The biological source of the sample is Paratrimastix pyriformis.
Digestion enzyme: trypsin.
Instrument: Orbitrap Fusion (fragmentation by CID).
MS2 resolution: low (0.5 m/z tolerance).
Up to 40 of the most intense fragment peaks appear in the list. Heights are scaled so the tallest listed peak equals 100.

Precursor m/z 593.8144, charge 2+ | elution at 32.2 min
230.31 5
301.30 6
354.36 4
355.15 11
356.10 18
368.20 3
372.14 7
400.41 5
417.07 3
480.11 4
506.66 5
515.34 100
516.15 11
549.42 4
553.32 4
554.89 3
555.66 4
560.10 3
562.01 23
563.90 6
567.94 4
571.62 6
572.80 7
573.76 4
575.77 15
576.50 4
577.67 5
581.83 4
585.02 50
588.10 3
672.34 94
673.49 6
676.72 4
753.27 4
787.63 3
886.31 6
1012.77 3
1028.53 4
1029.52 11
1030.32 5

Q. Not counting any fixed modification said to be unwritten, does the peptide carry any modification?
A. Yes, namely a TMT 6/10/11-plex tag on the N-terminus.

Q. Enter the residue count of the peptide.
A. Its length is 8 residues.

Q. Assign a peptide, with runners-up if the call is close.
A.
* [TMT6plex]-AVDHTMQR (prob. 95%)

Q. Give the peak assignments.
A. 672.34 y5 | 886.31 y7 | 301.30 b1 | 400.41 b2 | 515.34 b3 | 753.27 b5 | 585.02 prec-H2O++ | 516.15 b3 isotope | 673.49 y5 isotope

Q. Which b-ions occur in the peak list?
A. b1, b2, b3 and b5.

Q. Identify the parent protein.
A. glycine dehydrogenase (aminomethyl-transferring) (PAPYR_3126, A0ABQ8UMW0), residues 113 to 120; it is shared, with other genes numbering 1.

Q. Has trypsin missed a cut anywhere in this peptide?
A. The peptide contains none.